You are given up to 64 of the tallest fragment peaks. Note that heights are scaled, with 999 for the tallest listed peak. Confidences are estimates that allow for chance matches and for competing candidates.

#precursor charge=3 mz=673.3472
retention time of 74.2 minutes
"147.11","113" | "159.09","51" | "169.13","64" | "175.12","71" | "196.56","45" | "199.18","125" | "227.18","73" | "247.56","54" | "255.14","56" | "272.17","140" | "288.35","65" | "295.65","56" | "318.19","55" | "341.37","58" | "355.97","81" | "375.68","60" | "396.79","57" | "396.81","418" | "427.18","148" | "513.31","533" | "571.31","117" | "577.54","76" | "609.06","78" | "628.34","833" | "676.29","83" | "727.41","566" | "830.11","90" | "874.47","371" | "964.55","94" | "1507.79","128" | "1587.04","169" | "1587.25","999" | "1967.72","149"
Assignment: LIENTPVDDFFVDIQPR
Assignment confidence: 99%
Monoisotopic mass: 2017.0157 Da
Precursor mass error: +2.0 ppm
Matched intensity: 50%
Cleavages seen: 8 of 16
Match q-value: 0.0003
Measured neutral mass: 2017.020 Da
Order not fixed by the main ion series: E3-T5, P6-F10, I14-Q15
Assigned peaks:
mz,ion
175.12,y1
199.18,a2
227.18,b2
255.14,y2-NH3
272.17,y2
427.18,int. PVDD
513.31,y4
571.31,b5
628.34,y5
727.41,y6
874.47,y7

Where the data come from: The biological material was derived from Schistosoma mansoni. Recorded for this sample: material: esophageal fragment; time: adult, 45 days after mouse infection. The protease used was trypsin.